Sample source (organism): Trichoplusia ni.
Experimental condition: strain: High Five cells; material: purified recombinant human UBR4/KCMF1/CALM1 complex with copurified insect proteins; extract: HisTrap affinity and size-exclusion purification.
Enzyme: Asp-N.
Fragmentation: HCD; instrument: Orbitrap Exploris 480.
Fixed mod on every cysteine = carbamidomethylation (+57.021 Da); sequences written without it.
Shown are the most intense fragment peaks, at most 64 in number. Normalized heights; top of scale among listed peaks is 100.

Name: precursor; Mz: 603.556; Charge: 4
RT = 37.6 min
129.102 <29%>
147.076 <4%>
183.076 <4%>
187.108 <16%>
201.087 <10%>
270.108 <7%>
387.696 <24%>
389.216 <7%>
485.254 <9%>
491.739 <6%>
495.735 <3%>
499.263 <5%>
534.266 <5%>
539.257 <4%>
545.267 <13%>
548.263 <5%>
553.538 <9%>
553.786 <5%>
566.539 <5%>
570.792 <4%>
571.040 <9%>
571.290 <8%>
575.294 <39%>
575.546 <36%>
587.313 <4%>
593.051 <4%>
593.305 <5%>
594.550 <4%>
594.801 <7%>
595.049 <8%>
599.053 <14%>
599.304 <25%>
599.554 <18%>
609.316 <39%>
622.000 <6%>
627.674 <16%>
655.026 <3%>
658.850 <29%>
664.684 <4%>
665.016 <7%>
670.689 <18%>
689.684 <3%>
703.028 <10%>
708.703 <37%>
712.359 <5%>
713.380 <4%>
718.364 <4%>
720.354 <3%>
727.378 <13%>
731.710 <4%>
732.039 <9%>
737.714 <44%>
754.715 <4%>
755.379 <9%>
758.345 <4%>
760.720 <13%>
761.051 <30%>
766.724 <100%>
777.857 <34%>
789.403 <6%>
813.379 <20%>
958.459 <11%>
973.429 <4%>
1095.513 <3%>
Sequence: [+42.0106]-ASSNEARVTHVKVSENRDRVD, 99%
Monoisotopic mass: 2410.1949 Da | Bond coverage: 13 of 20 | Protein match: Uncharacterized protein LOC113496134 (LOC113496134, A0A7E5VRY9) | Residues: 2-22 | Neutral mass: 2410.195 Da | Stretches of unproven order: A6-R7, V8-T9, S14-E15, N16-D18, R19-D21
Ion assignments:
183.076  b2-H2O
187.108  internal VS
201.087  b2
270.108  b3-H2O
387.696  y6++
389.216  y3
485.254  y12+++
495.735  y8++
539.257  b10-H2O++
545.267  y9++
548.263  b10++
553.538  y19++++
553.786  y19++++ 13C
575.294  y20++++
575.546  y20++++ 13C
599.053  p-H2O++++
599.304  p-NH3++++
599.554  p-NH3++++ 13C
609.316  y10++
627.674  y16+++
658.850  y11++
670.689  y17+++
708.703  y18+++
727.378  y12++
737.714  y19+++
758.345  b7
766.724  y20+++
958.459  b9
973.429  y8-NH3
1095.513  b10